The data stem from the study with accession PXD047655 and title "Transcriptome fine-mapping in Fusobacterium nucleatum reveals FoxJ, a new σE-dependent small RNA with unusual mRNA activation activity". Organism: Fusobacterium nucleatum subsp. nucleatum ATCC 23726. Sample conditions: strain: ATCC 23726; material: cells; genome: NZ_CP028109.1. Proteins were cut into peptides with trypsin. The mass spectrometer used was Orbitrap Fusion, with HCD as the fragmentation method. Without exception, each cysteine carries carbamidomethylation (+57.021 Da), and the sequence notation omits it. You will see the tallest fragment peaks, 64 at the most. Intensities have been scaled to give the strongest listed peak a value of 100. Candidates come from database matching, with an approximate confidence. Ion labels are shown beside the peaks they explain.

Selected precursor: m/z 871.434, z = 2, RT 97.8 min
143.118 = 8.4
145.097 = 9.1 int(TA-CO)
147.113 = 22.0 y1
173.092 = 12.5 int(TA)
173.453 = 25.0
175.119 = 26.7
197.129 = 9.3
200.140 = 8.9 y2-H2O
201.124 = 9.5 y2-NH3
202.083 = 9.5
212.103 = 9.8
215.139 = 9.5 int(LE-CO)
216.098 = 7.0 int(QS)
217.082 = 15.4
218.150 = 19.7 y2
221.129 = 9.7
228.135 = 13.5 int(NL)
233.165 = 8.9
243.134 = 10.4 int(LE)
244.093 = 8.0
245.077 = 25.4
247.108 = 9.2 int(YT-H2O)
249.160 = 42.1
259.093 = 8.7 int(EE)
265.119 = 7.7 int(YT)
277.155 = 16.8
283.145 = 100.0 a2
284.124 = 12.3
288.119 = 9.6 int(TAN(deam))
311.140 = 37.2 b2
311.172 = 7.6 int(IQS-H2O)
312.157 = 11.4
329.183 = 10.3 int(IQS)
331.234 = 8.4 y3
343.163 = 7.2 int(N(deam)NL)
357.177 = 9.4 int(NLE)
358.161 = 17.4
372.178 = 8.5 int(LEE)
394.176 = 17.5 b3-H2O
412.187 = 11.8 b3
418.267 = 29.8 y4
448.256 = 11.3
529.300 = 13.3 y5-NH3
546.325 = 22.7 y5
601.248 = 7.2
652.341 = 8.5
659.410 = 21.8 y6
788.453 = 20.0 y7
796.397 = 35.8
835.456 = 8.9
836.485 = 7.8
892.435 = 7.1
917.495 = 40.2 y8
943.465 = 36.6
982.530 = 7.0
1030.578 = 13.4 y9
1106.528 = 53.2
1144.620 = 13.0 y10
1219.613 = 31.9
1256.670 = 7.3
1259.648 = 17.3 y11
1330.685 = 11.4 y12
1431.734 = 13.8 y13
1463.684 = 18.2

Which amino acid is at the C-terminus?
Lysine (K)

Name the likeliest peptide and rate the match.
FYTAN(deam)NLEEIQSLAK 0.98

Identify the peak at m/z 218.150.
Ion y2 is the peak at m/z 218.150: the last 2 residues (AK), charge 1+.

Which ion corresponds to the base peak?
Ion a2 is the peak at m/z 283.145: the first 2 residues (FY), charge 1+, minus CO.

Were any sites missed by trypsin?
None present.